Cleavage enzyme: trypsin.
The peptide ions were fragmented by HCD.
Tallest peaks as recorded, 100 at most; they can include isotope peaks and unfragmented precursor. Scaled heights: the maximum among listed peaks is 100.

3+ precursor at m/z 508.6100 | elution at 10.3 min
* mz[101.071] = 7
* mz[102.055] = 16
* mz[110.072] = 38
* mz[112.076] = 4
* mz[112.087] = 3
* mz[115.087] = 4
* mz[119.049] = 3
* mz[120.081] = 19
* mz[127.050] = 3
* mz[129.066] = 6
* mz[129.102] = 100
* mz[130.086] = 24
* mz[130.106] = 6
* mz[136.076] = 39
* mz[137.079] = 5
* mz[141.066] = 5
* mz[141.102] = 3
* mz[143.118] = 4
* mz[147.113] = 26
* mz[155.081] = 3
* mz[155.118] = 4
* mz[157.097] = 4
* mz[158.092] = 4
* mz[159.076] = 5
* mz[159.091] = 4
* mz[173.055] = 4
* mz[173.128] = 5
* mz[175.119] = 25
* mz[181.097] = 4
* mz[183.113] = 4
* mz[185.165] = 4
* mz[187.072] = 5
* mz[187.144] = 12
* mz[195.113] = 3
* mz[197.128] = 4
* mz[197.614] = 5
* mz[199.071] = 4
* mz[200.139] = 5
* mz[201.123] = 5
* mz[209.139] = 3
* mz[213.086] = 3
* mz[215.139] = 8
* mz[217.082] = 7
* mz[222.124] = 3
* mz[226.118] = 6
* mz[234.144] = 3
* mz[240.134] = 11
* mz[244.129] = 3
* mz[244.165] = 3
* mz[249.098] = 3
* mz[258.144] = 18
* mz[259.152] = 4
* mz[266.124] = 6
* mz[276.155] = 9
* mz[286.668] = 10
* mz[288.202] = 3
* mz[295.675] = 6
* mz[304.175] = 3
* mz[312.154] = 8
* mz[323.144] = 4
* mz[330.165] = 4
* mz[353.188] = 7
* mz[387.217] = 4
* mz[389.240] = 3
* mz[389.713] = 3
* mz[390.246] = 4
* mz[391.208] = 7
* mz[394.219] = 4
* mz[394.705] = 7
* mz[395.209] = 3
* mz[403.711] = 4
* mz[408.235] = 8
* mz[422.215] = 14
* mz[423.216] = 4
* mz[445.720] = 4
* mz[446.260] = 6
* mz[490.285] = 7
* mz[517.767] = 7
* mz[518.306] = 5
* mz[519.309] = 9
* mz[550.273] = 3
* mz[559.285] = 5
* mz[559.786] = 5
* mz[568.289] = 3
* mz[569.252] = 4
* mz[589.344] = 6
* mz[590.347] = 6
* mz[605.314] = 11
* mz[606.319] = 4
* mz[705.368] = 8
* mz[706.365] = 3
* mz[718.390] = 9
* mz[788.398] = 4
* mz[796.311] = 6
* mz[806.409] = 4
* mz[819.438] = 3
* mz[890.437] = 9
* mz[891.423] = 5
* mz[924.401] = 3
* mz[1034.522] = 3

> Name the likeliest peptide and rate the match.
RFSKADTIDTIEK
How sure: fairly high

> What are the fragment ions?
[(129.102, "y1-H2O"), (147.113, "y1"), (130.086, "y1-NH3"), (120.081, "imm F"), (258.144, "y2-H2O"), (102.055, "imm E"), (605.314, "y5"), (286.668, "b5-H2O++"), (276.155, "y2"), (718.390, "y6"), (519.309, "b4"), (705.368, "b6"), (312.154, "internal DTI-H2O"), (353.188, "b6++"), (517.767, "b9++"), (490.285, "y4"), (394.705, "b7-H2O++"), (391.208, "b3"), (590.347, "b5"), (295.675, "b5++"), (130.106, "y1-H2O isotope"), (559.786, "b10-NH3++"), (559.285, "b10-H2O++"), (330.165, "internal DTI"), (606.319, "y5 isotope"), (806.409, "b7"), (788.398, "b7-H2O"), (403.711, "b7++"), (1034.522, "b9"), (304.175, "b2"), (706.365, "b6 isotope"), (395.209, "b7-H2O++ isotope"), (112.087, "imm R-NH3"), (389.240, "y3"), (568.289, "b10++"), (819.438, "y7")]